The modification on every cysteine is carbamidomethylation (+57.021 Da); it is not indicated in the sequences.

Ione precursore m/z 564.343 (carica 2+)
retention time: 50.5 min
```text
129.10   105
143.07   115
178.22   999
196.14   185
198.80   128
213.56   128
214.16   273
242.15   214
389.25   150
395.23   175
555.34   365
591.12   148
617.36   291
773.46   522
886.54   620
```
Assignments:
886.54 → y7
773.46 → y6
555.34 → parent-H2O++
617.36 → y4
214.16 → a2
242.15 → b2
395.23 → b4-NH3
389.25 → y2
129.10 → y1-H2O
Peptide candidates:
- QILGVIDK[+114.0429]K, probability 95%
Chemical formula: C50H90N14O15
Cleavages seen: 4 of 8
Protein match: Caprin-1 (CAPRIN1, Q14444)
Taxon: Homo sapiens
Neutral mass: 1126.671 Da
Residues whose order the peaks leave open: Q1-I2, G4-V5, I6-D7, K8-K9

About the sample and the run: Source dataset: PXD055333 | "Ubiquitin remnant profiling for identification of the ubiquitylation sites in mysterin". Derived from Homo sapiens. Recorded for this sample: strain: HEK293T; material: cells; extract: K-ε-GG ubiquitin remnant peptide enrichment. Proteins were proteolysed with trypsin. Instrument: Orbitrap Fusion Lumos, HCD.